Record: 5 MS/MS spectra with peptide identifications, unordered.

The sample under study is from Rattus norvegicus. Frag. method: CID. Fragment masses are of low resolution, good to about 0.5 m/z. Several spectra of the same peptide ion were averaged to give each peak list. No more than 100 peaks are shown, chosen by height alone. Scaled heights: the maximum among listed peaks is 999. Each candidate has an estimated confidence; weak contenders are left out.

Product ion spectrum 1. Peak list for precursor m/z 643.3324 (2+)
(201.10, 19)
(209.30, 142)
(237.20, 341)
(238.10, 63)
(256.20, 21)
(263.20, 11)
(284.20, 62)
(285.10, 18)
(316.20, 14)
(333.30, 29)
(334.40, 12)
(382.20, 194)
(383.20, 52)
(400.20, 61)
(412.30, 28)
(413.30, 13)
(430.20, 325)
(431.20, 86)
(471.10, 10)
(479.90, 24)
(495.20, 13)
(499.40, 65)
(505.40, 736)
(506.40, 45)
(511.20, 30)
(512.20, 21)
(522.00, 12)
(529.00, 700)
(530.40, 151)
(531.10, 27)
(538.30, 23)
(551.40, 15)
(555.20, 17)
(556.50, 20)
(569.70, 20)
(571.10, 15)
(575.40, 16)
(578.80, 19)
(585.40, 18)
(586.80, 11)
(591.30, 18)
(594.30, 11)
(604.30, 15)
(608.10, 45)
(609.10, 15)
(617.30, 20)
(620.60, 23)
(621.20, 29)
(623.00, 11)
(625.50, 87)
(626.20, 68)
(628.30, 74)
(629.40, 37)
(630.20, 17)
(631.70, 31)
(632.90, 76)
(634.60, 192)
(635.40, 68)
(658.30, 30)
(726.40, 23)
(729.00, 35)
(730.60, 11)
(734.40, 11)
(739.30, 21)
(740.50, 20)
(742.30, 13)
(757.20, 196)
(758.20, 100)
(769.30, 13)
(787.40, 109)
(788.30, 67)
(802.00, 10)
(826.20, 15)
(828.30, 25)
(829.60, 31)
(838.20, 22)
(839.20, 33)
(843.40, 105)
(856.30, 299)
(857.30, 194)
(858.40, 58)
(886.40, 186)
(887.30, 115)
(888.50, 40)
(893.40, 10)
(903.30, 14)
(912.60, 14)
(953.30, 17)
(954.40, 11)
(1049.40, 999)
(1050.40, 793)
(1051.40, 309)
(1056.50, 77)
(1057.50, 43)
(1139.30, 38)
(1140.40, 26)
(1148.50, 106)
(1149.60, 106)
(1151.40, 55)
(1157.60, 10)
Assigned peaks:
430.20: y3
658.30: y5
787.40: y6
886.40: y7
1049.40: y8
1148.50: y9
237.20: b2
400.20: b3
628.30: b5
757.20: b6
856.30: b7
511.20: y4-H2O
382.20: b3-H2O
739.30: b6-H2O
828.30: a7
383.20: b3-H2O isotope
431.20: y3 isotope
629.40: b5 isotope
758.20: b6 isotope
788.30: y6 isotope
857.30: b7 isotope
887.30: y7 isotope
1050.40: y8 isotope
Best candidate: HVYVEEVPWK [almost certain]
PTMs: none; Protein: Uricase (Uox, P09118); Protein positions: 109-118

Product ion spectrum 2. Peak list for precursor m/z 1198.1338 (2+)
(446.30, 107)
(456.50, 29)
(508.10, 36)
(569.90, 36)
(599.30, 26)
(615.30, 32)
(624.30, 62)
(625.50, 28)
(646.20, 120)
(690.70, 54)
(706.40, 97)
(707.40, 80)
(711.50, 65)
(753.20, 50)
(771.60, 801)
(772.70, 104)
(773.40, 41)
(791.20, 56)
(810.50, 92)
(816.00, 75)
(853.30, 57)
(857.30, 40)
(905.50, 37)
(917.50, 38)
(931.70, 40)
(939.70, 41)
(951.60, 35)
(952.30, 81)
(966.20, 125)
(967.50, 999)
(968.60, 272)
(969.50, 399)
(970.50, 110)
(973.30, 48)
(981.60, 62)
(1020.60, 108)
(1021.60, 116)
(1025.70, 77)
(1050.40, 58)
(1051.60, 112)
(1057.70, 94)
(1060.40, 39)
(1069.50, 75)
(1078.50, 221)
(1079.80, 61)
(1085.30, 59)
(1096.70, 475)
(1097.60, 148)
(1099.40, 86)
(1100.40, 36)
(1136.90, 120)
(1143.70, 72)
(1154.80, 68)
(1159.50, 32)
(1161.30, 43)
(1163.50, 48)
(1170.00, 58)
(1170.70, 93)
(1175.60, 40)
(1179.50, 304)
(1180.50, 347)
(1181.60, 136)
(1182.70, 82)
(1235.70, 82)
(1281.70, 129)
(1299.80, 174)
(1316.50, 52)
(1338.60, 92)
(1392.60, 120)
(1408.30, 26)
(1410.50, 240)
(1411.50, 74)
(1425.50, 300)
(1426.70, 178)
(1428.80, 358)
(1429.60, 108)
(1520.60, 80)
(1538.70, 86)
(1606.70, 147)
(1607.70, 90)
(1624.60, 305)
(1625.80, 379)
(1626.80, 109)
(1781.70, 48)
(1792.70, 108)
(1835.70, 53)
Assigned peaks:
446.30: y4
771.60: y7
967.50: y9
1096.70: y10
1338.60: y12
1425.50: y13
1538.70: y14
1625.80: y15
1020.60: y19²⁺
1085.30: y20²⁺
857.30: b8
1057.70: b10
1299.80: b12
1428.80: b13
1624.60: b15
1078.50: y10-H2O
1281.70: b12-H2O
1606.70: b15-H2O
772.70: y7 isotope
968.60: y9 isotope
1097.60: y10 isotope
1426.70: y13 isotope
1607.70: b15-H2O isotope
1626.80: y15 isotope
Best candidate: LLEEEGVSLSELEPVPLDGLTR [almost certain]
PTMs: none; Protein: Cytosolic iron-sulfur assembly component 3 (Ciao3, Q5BK18); Protein positions: 280-301

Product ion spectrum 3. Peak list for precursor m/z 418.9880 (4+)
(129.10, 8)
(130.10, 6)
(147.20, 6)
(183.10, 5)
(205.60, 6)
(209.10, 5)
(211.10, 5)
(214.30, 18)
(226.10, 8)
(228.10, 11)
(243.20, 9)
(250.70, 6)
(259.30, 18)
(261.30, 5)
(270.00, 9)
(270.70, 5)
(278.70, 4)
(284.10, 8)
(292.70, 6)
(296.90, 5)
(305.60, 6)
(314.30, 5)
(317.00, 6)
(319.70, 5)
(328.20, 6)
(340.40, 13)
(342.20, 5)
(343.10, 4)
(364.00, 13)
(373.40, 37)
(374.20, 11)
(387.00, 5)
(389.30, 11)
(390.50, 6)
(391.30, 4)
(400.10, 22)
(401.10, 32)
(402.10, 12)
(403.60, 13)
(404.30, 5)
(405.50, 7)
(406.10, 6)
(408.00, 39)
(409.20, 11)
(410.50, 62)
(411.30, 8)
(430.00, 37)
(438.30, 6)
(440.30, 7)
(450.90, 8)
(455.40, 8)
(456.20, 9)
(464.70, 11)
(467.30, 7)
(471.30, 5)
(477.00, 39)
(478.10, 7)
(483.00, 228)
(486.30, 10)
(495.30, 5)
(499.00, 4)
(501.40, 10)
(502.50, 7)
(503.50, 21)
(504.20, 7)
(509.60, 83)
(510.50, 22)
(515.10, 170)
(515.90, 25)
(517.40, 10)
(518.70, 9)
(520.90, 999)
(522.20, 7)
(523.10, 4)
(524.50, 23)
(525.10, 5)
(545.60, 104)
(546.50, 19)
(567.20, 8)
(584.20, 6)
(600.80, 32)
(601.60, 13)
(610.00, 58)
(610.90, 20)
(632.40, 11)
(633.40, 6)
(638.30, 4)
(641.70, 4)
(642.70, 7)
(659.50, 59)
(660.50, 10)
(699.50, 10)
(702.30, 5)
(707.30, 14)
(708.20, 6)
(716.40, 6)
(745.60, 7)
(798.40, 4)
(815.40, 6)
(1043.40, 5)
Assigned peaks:
373.40: y6²⁺
430.00: y7²⁺
545.60: y9²⁺
610.00: y10²⁺
659.50: y11²⁺
483.00: y12³⁺
520.90: y13³⁺
600.80: y10-H2O²⁺
509.60: y8²⁺ or b13³⁺
515.10: y13-NH3³⁺ or y13-H2O³⁺
Best candidate: LNKVEAC(+57.02)LLDKLEK [almost certain]
PTMs: carbamidomethylation on C7; Protein: Gamma-interferon-inducible lysosomal thiol reductase (Ifi30, Q499T2); Protein positions: 123-136

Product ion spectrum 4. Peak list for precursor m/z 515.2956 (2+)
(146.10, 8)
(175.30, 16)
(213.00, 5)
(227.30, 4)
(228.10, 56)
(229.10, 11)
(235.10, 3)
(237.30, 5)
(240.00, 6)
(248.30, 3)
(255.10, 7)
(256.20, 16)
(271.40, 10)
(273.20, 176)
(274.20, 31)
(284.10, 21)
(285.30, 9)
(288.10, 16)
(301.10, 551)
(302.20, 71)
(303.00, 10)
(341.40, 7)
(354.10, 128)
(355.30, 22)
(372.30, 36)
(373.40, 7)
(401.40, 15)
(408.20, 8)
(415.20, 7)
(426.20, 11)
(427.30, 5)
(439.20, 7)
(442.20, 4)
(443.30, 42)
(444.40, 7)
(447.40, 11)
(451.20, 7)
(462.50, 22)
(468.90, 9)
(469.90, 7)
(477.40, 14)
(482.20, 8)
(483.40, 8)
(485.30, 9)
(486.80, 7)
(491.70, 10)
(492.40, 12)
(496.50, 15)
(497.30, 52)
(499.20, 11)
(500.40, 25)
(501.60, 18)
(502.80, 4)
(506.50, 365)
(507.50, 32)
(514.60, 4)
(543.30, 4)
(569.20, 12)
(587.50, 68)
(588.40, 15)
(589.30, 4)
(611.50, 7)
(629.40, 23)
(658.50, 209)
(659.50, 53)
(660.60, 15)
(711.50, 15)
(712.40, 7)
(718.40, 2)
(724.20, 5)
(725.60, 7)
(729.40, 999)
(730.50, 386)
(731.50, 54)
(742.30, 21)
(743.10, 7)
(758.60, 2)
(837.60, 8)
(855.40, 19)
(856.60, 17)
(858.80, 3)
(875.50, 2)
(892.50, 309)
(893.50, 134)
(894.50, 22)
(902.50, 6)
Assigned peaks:
500.40: y4
587.50: y5
658.50: y6
729.40: y7
892.50: y8
301.10: b2
372.30: b3
443.30: b4
629.40: b6
354.10: b3-H2O
273.20: a2
506.50: parent-H2O²⁺
355.30: b3-H2O isotope
373.40: b3 isotope
444.40: b4 isotope
588.40: y5 isotope
659.50: y6 isotope
730.50: y7 isotope
893.50: y8 isotope
Best candidate: HYAASVIIR [almost certain]
PTMs: none; Protein: Adenosine kinase (Adk, Q64640); Protein positions: 340-348

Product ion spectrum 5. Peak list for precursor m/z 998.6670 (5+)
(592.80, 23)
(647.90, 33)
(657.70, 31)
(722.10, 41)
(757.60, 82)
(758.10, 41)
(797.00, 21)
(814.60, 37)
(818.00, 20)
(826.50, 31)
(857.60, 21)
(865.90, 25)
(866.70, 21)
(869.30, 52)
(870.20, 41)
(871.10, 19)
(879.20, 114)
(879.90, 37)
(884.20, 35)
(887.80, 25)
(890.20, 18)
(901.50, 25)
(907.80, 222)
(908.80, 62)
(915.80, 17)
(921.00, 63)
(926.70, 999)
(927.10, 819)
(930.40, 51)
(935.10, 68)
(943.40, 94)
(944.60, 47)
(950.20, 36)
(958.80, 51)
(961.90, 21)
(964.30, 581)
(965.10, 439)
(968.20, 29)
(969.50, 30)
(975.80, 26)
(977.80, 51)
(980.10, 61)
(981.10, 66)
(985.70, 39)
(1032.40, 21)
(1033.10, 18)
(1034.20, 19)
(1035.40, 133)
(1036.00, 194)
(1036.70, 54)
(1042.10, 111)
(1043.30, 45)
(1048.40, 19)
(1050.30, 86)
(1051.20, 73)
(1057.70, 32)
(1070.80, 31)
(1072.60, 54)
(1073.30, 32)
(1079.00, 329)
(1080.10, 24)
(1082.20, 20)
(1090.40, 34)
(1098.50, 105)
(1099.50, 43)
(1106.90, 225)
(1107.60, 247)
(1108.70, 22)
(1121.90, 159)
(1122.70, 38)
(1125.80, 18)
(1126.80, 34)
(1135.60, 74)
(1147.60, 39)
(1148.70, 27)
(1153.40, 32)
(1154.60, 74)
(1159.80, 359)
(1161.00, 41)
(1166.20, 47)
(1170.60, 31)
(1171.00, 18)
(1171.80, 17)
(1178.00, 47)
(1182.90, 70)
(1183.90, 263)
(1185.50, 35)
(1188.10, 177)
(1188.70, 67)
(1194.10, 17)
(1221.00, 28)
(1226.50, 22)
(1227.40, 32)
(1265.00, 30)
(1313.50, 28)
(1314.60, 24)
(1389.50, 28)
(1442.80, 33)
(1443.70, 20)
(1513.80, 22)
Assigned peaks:
1188.10: y20²⁺
907.80: y23³⁺
926.70: y24³⁺
964.30: y25³⁺
1036.00: y27³⁺
1079.00: y28³⁺
1121.90: y29³⁺
1159.80: y30³⁺
1313.50: b11
1513.80: b13
757.60: b13²⁺
879.20: b15²⁺
943.40: b16²⁺
1106.90: b19²⁺
1050.30: b18²⁺ or y18-H2O²⁺
1314.60: b11 isotope
Best candidate: LQAYLEEHAEEEANEEDVLGDETEEEEPKPIELPVKEEEPPEK [highly likely]
PTMs: none; Protein: SAP domain-containing ribonucleoprotein (Sarnp, Q498U4); Protein positions: 38-80